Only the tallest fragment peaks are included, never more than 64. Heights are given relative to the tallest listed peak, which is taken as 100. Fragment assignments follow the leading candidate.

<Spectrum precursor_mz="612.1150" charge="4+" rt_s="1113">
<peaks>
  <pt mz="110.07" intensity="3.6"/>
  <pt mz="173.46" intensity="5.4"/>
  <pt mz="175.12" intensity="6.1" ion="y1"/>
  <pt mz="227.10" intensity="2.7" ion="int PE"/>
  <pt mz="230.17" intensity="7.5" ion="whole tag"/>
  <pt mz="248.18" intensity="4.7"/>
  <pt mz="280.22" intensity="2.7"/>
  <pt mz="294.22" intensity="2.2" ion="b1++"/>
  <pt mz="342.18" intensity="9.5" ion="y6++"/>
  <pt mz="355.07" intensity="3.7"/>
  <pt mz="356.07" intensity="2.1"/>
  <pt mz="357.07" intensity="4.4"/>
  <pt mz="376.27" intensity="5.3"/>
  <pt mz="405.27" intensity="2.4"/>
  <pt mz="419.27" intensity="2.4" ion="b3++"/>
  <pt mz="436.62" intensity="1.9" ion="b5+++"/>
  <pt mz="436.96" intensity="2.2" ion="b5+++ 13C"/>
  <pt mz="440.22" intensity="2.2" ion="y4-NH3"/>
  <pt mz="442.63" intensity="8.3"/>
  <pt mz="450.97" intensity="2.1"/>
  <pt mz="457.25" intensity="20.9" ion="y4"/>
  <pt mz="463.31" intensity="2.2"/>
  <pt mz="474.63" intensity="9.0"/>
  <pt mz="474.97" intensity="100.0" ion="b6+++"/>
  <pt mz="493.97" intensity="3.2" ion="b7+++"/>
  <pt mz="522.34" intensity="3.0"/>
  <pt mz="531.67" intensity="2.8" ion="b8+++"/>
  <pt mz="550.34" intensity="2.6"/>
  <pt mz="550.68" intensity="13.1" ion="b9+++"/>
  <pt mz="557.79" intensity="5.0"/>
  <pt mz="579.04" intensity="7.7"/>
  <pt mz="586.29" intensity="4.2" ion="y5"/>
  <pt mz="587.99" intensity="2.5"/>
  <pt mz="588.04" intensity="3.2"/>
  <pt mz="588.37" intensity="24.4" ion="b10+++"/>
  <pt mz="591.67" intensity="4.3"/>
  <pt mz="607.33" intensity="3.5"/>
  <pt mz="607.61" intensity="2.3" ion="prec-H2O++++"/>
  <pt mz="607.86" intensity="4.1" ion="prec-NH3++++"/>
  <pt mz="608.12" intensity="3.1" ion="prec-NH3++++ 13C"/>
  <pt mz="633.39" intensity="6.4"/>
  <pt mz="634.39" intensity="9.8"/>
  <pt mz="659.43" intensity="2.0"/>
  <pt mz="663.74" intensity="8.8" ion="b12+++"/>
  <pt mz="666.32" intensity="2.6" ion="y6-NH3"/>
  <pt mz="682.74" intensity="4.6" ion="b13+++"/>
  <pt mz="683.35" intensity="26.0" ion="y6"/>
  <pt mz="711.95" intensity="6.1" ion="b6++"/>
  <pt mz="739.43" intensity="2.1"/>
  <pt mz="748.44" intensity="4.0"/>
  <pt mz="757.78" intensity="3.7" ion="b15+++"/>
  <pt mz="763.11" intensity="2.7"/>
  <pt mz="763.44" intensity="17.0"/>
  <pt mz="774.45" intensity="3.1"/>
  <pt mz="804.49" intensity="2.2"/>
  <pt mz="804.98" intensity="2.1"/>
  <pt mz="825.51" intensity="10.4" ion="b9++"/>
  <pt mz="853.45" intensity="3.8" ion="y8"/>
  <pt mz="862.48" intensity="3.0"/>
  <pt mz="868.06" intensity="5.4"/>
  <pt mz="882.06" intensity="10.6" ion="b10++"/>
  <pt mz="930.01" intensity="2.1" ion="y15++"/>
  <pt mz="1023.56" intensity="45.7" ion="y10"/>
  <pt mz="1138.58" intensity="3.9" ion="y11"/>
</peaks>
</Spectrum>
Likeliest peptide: [TMT6plex]-K[TMT6plex]SYIK[TMT6plex]N[Deamidated]GLGLPEGPQR
Conf.: 0.99
Modified residues: a TMT 6/10/11-plex tag on the N-terminus, a TMT 6/10/11-plex tag on K1, a TMT 6/10/11-plex tag on K5 and deamidation on N6
Molecular formula: C102[13C]12H188N25[15N]3O30
Calculated monoisotopic mass: 2444.4360 Da
Error: -2.1 ppm
Matched intensity: 70%
Bonds covered: 12 of 15
From protein: Metalloendopeptidase-like protein (CTHT_0036690, G0S7K9)
Neutral mass: 2444.431 Da
Stretches of unproven order: S2-Y3, I4-K5, P14-Q15

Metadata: In terms of species, the sample is from Thermochaetoides thermophila. Experimental condition: strain: CGMCC 3.17990; material: mycelium; medium: CCM medium; time: 3 days growth; temperature: 30, 50 and 55 °C mixed in one TMT set; fraction: 1. Peptides were produced with trypsin as the protease. Tandem mass spectra were obtained on Q Exactive Plus by means of HCD fragmentation.